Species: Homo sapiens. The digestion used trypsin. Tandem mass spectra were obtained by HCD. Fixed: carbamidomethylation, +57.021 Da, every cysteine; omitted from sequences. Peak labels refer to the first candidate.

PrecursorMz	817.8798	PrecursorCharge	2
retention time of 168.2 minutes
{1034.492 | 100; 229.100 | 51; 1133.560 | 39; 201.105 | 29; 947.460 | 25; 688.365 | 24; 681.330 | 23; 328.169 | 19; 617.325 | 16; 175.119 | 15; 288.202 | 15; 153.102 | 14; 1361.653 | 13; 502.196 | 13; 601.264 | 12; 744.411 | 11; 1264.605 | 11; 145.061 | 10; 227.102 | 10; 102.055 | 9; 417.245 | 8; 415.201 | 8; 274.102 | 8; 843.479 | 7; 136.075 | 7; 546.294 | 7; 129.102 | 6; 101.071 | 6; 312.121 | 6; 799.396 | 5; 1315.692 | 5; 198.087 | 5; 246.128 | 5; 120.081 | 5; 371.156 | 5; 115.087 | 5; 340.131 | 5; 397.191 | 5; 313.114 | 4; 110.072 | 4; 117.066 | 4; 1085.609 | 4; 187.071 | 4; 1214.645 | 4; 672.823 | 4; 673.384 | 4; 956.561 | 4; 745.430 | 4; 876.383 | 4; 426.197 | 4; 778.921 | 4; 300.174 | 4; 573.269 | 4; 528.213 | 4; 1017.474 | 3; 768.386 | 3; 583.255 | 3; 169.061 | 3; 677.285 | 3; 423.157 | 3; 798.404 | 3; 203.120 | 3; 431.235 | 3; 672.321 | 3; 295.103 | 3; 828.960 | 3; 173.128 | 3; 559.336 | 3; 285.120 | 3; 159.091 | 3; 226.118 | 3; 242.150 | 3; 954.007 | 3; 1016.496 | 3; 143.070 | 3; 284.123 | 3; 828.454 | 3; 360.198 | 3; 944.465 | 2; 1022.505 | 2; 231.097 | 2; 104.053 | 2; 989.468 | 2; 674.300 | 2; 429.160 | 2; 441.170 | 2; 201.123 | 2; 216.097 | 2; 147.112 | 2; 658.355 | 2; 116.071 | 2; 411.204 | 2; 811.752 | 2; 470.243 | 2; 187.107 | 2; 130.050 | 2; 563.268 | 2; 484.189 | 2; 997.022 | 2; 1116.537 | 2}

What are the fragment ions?
175.119  y1
288.202  y2
417.245  y3
617.325  y5
688.365  y6
947.460  y8
1034.492  y9
1133.560  y10
1264.605  y11
1361.653  y12
681.330  y12 2+
145.061  b2
274.102  b3
371.156  b4
502.196  b5
601.264  b6
798.404  y7-H2O
799.396  y7-NH3
1017.474  y9-NH3
1116.537  y10-NH3
672.321  y12-H2O 2+
672.823  y12-NH3 2+
484.189  b5-H2O
583.255  b6-H2O
117.066  a2
573.269  a6
169.061  GE-H2O internal
187.071  GE internal
187.107  VS internal
201.105  PM-CO internal
227.102  EP internal
229.100  PM internal
284.123  GEP internal
328.169  PMV internal
415.201  PMVS internal
674.300  PMVSMQ internal
101.071  immonium Q
102.055  immonium E
104.053  immonium M

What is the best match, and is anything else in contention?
{"SGEPMVSMQAAEEIR": "99%"}

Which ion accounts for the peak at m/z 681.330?
mz=681.330; ion=y12 2+; description=the last 12 residues (PMVSMQAAEEIR), charge 2+